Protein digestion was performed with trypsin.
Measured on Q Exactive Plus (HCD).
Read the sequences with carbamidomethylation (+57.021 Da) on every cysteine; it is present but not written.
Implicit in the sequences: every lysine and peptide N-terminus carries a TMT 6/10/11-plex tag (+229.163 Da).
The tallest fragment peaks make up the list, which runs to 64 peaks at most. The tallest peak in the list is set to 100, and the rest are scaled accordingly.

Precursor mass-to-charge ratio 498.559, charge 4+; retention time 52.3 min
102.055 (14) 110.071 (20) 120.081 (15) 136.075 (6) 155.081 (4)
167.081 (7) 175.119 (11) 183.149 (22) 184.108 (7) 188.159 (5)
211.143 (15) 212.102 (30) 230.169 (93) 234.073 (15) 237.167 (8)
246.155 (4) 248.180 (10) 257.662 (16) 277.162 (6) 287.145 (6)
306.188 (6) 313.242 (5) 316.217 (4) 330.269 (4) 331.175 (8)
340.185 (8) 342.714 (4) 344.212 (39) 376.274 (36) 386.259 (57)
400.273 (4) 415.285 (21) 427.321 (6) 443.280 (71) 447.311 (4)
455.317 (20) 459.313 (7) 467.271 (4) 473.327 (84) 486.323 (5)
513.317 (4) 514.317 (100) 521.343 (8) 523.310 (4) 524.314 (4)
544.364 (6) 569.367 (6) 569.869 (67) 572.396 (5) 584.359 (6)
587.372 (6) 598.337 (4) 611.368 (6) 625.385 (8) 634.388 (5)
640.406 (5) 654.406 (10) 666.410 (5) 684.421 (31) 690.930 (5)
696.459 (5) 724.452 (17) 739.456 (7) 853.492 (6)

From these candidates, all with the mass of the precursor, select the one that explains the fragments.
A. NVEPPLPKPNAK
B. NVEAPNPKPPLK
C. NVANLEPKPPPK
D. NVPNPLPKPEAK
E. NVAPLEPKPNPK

Answer E: NVAPLEPKPNPK. b and y ions with a match: 4 for A, 3 for B, 7 for C, 4 for D and 18 for E.

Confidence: 99%
Fragment assignments: 102.055: immonium E; 183.149: int PL-CO; 184.108: int PN-CO; 211.143: int PL; 212.102: int PN; 230.169: cleaved tag; 237.167: y2 2+; 316.217: a1; 340.185: int PLE; 342.714: y4 2+; 344.212: b1; 376.274: y1; 415.285: a2; 443.280: b2; 455.317: y2-H2O; 473.327: y2; 486.323: a3; 514.317: b3; 521.343: y5 2+; 569.869: y6 2+; 584.359: int EPK; 587.372: y3; 611.368: b4; 625.385: y7-H2O 2+; 634.388: y7 2+; 654.406: b8 2+; 666.410: y4-H2O; 684.421: y4; 690.930: y8 2+; 696.459: a5; 724.452: b5; 739.456: y9 2+; 853.492: b6